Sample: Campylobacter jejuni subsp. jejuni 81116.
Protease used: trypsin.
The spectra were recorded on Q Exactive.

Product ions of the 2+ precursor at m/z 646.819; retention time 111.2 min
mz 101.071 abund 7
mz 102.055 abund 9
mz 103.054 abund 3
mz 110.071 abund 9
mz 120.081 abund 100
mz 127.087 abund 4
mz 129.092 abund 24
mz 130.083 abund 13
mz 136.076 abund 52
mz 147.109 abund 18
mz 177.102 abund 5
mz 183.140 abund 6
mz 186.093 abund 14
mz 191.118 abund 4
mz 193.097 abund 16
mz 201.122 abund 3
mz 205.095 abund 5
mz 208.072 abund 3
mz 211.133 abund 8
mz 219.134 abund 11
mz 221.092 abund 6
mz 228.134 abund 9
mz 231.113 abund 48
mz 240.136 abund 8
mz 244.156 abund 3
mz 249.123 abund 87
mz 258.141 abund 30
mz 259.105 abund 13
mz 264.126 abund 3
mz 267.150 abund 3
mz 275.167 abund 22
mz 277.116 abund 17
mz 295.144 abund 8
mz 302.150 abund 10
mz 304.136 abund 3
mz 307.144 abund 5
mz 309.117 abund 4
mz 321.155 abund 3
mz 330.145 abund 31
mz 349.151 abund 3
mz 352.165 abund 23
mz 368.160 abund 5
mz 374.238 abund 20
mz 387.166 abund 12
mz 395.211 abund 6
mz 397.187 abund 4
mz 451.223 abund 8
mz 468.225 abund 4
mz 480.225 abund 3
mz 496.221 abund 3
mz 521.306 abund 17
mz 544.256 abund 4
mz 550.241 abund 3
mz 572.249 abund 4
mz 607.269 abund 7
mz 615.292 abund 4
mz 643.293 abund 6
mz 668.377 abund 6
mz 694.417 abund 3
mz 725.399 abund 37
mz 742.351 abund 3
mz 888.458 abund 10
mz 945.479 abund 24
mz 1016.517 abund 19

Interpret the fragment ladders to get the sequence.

Taking the precursor at m/z 646.819 with its charge of 2+, we get a neutral mass of 1291.623 Da.

Start at 19.018 (water plus a proton) and follow the y series from the C-terminus:
y2 275.167: +256.149 = perhaps K + Q (order unknown)
y3 374.238: +99.071 = V
y4 521.306: +147.068 = F
y5 668.377: +147.071 = F
y6 725.399: +57.022 = G
y7 888.458: +163.059 = Y
y8 945.479: +57.021 = G
y9 1016.517: +71.038 = A
Delta mass, final y ion to intact peptide (MH+): 276.11 = perhaps E + F (order unknown)

Partial sequence: [gap 276.11]AGYGFFV[gap 256.149].

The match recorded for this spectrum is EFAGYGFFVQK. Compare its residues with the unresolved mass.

276.11: EF, 276.111 by calculation
256.149: QK, 256.154 by calculation
The peptide's calculated mass is 1291.624 Da.

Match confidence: very high, 99%
Peak assignments: 101.071 = Imm-Q, 102.055 = a_1, 120.081 = Imm-F, 136.076 = Imm-Y, 177.102 = GF-CO internal, 193.097 = GY-CO internal, 205.095 = GF internal, 221.092 = GY internal, 228.134 = VQ internal, 249.123 = a_2, 258.141 = y_2-NH3, 259.105 = b_2-H2O, 267.150 = FF-CO internal, 275.167 = y_2, 277.116 = b_2, 295.144 = FF internal, 330.145 = b_3-H2O, 349.151 = AGYG internal, 352.165 = GFF internal, 368.160 = YGF internal, 374.238 = y_3, 387.166 = b_4-H2O, 521.306 = y_4, 668.377 = y_5, 725.399 = y_6, 888.458 = y_7, 945.479 = y_8, 1016.517 = y_9